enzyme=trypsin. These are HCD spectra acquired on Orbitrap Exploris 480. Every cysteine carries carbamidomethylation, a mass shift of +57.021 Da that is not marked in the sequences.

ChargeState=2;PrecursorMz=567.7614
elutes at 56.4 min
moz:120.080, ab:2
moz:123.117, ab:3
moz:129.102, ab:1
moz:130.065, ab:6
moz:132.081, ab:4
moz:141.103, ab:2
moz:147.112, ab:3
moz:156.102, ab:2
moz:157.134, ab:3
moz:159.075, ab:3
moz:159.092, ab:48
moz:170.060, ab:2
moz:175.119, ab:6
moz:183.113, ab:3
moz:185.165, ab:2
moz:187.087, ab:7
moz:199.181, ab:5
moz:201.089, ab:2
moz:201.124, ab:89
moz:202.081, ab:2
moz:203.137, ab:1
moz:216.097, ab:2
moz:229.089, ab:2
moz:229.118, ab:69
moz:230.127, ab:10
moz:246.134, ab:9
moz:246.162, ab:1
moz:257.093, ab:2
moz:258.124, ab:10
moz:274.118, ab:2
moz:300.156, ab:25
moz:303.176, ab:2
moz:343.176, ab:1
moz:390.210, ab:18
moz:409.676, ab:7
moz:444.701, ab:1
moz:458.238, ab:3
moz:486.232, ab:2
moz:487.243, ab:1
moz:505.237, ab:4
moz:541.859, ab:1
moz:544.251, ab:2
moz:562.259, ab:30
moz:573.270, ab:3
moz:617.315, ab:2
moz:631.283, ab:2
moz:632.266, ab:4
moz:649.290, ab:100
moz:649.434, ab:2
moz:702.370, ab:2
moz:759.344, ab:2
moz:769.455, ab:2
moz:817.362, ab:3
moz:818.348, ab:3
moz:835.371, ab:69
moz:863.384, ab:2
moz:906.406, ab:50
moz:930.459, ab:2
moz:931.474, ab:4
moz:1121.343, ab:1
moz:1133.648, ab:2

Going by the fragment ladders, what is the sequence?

Since the precursor at m/z 567.7614 has charge 2+, its neutral mass is 1133.508 Da.

y series | from C-terminus | start H2O + H+ (19.018):
y1 175.119: +156.101 = R
y2 303.176: +128.057 = Q
y3 390.210: +87.034 = S
y4 505.237: +115.027 = D
y5 562.259: +57.022 = G
y6 649.290: +87.031 = S
y7 835.371: +186.081 = W
y8 906.406: +71.035 = A
Mass difference, last y ion to MH+: 228.11 = maybe D + L/I, or E + V, or M + P; order not shown

b series, read from the N-terminus, beginning at a proton (1.007):
b2 229.118: +228.111 = maybe D + L/I, or E + V, or M + P; order not shown
b3 300.156: +71.038 = A
b4 486.232: +186.076 = W
b5 573.270: +87.038 = S

That gives [gap 228.111]AWSGDSQR; these steps do not settle the rest.

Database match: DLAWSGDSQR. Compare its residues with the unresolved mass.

228.111 = DL (calculated 228.111)
The peptide's calculated mass is 1133.510 Da.

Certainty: 99%
Marked peaks: 159.09 = immonium W; 175.12 = y1; 201.12 = a2; 216.10 = internal SQ; 229.12 = b2; 230.13 = internal AW-CO; 258.12 = internal AW; 274.12 = internal WS; 300.16 = b3; 303.18 = y2; 390.21 = y3; 409.68 = y7-NH3^2; 444.70 = y8-H2O^2; 458.24 = a4; 486.23 = b4; 505.24 = y4; 544.25 = y5-H2O; 562.26 = y5; 573.27 = b5; 631.28 = y6-H2O; 632.27 = y6-NH3; 649.29 = y6; 817.36 = y7-H2O; 818.35 = y7-NH3; 835.37 = y7; 906.41 = y8